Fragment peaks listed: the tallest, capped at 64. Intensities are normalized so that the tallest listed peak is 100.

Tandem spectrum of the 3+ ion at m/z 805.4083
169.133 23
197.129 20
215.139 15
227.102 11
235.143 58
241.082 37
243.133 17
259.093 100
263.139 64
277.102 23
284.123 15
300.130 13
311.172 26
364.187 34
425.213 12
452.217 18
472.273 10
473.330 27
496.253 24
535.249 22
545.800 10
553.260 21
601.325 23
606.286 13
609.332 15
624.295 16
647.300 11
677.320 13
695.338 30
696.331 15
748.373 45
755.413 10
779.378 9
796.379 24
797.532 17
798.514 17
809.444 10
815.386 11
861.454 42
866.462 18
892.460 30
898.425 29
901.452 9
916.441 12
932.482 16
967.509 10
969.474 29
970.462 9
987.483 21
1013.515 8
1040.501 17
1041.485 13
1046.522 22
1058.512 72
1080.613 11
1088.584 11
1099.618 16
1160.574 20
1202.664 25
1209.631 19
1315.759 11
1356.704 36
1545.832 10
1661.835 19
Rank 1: YVTPEGPATAAPVNNALKETLEE (prob. 0.99)
Formula: C106H168N26O38
Bond coverage: 13 of 22
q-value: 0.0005
Protein: Uncharacterized protein (SMACR_05988, A0A8S8ZXA1)
Position in protein: 260-282
Species: Sordaria macrospora
Precursor neutral mass: 2413.203 Da
Order taken from the database: Y1-V2, P4-G6, P7-A8, P12-V13, K18-L21
Fragment matches:
277.102: y2
748.373: y6
861.454: y7
932.482: y8
1046.522: y9
1160.574: y10
1356.704: y12
263.139: b2
364.187: b3
647.300: b6
815.386: b8
916.441: b9
987.483: b10
1058.512: b11
259.093: y2-18
898.425: b9-18
969.474: b10-18
1040.501: b11-18
235.143: a2
169.133: int(PV-28)
197.129: int(PV)
215.139: int(TL)
227.102: int(PE)
243.133: int(LE)
284.123: int(PEG)
300.130: int(NNA)
311.172: int(PVN)
425.213: int(PVNN)
472.273: int(LKET)
496.253: int(PVNNA)
553.260: int(PEGPAT)
609.332: int(PVNNAL)

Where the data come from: This sample is of Sordaria macrospora origin. The sample: strain: R19027 (wild type); genotype: wild type; genome: PRJNA391581; material: mycelium; time: 7 days; medium: BMM liquid medium; method: trypsin digestion, pH 8. Protease for the digest: trypsin.